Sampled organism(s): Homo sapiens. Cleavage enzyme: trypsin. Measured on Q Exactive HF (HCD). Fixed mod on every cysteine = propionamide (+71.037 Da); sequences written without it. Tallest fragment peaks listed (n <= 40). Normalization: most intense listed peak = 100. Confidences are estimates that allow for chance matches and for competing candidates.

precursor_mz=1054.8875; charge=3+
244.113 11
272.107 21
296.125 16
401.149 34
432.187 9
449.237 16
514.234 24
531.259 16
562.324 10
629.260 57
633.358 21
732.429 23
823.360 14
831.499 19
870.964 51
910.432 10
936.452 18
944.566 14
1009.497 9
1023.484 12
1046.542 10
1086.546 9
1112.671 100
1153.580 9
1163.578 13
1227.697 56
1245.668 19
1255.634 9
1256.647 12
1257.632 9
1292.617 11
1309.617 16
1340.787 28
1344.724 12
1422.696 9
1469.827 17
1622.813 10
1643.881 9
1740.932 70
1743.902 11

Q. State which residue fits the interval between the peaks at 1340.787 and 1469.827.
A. Peak-to-peak difference 129.040; matches glutamate (E), residue mass 129.043.

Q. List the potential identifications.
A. VAM[+15.9949]NVYELSSAAGLPCEIDPALVVALSSQK (prob. 0.90)

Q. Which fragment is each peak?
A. 244.11 -> int. PC-CO | 272.11 -> int. PC | 401.15 -> int. PCE | 432.19 -> b4 | 449.24 -> y4 | 514.23 -> b5-NH3 | 531.26 -> b5 | 562.32 -> y5 | 629.26 -> int. PCEID | 633.36 -> y6 | 732.43 -> y7 | 823.36 -> b7 | 831.50 -> y8 | 870.96 -> y16++ | 936.45 -> b8 | 944.57 -> y9 | 1023.48 -> b9 | 1112.67 -> y11 | 1227.70 -> y12 | 1309.62 -> b13 | 1340.79 -> y13 | 1422.70 -> b14 | 1469.83 -> y14 | 1643.88 -> y15 | 1740.93 -> y16

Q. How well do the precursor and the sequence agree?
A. Taking 1054.8736 as the calculated m/z, the error equals +13.2 ppm.

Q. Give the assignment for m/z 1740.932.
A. At m/z 1740.932: y16, corresponding to the last 16 residues (PCEIDPALVVALSSQK), charge 1+.

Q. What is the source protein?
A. Nck-associated protein 1 (NCKAP1, Q9Y2A7), residues 954 to 983.